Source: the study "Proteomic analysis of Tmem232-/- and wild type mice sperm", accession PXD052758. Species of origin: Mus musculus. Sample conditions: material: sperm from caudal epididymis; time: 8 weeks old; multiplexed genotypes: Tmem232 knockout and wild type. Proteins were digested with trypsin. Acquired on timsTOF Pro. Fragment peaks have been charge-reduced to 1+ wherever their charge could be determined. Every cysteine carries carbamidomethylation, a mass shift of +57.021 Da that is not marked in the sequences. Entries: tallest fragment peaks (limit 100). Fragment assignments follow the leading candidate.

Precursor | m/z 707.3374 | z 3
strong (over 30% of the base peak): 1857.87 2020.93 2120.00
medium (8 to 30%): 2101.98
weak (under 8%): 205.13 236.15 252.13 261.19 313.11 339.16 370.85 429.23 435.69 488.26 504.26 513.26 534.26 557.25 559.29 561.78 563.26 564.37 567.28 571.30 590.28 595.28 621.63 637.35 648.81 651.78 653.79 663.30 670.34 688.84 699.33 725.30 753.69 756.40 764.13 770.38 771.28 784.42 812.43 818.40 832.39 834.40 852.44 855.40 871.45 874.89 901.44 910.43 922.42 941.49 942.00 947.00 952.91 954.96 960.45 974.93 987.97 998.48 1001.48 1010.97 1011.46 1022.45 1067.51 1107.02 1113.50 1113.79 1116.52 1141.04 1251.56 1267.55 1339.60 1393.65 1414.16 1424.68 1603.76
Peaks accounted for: 504.26 (b9++); 534.26 (y5); 561.78 (b10++); 590.28 (b11++); 670.34 (b6); 832.39 (y15++); 852.44 (b8-H2O); 998.48 (y9); 1010.97 (y18++); 1113.50 (y10); 1857.87 (y17); 2020.93 (y18); 2120.00 (p)
Proposed sequence: VYGHNVISHN(+0.98)GMIYCLGGK
Confidence in the match: 35%
Precursor neutral mass: 2118.990 Da